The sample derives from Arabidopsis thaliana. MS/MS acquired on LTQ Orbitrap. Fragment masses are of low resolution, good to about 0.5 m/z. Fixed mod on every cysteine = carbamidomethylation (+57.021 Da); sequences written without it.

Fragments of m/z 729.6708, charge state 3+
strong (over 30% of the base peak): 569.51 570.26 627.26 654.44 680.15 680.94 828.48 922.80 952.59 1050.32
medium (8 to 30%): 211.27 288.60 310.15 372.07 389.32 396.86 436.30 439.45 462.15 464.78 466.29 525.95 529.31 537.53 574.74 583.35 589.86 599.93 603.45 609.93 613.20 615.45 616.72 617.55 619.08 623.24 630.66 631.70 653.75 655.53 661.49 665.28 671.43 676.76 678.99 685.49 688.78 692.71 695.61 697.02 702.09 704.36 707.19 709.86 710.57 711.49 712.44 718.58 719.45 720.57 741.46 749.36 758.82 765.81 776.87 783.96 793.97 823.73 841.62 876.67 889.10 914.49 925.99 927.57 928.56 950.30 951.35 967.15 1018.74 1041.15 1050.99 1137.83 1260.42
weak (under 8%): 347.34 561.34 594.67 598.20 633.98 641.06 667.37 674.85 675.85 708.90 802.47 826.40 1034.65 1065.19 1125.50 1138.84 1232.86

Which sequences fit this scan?
YPQS[+79.9663]APVQVPLVSSAM[+15.9949]M[+15.9949]NR
Assignment confidence: secure

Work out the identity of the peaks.
y10^2+ (569.51), b9-H3PO4 (952.59), b12^2+ (680.15), y7 (828.48), b5 (627.26), y5 (654.44), b14-H3PO4^2+ (718.58), y3 (436.30), y6 (741.46), y8 (927.57), y4 (583.35), b17^2+ (950.30), b16^2+ (876.67), y5 isotope (655.53), y8 isotope (928.56), b5-H3PO4 (529.31), y11^2+ (619.08), b3 (389.32)

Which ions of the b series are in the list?
b3, b5, b12, b16 and b17.

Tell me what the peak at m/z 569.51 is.
The ion y10^2+ gives the peak at m/z 569.51; it corresponds to the last 10 residues (PLVSSAMMNR), charge 2+.

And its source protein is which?
Protein S40-7 (S40-7, Q9LKA1), residues 154 to 172.